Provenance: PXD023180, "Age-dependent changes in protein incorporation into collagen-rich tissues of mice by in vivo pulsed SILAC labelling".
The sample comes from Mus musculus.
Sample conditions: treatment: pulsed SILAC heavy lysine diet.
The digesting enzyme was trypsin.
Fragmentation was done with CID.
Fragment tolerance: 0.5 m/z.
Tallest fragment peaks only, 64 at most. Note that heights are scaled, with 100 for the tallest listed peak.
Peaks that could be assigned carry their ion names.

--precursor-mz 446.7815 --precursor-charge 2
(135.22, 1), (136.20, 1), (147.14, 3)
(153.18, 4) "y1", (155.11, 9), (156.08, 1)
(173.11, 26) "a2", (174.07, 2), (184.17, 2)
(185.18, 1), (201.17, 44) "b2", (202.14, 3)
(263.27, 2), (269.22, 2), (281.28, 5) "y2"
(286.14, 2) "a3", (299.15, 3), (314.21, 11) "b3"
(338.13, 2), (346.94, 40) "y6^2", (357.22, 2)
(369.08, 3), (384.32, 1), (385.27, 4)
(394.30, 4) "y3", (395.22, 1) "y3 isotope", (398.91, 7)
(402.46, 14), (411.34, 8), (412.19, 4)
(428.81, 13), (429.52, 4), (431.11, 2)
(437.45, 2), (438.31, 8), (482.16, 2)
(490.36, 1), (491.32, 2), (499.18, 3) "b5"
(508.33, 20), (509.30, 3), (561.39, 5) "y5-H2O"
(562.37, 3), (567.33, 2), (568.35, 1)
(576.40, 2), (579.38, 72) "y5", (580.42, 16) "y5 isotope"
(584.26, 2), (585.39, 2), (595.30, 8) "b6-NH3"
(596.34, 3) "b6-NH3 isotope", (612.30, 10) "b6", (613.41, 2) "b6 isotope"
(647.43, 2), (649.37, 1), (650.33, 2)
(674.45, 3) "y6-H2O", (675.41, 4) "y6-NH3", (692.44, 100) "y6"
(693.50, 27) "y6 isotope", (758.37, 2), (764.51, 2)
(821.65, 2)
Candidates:
- VTLGQLQK(+6) | very high, 99%
Chemical formula: C33[13C]6H71N11O12 | Calculated mass: 891.5485 Da | Precursor mass error: -0.1 ppm | Share of listed intensity explained: 71% | Bond coverage: 5 of 7 | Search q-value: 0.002 | Order taken from the database: V1-T2, G4-Q5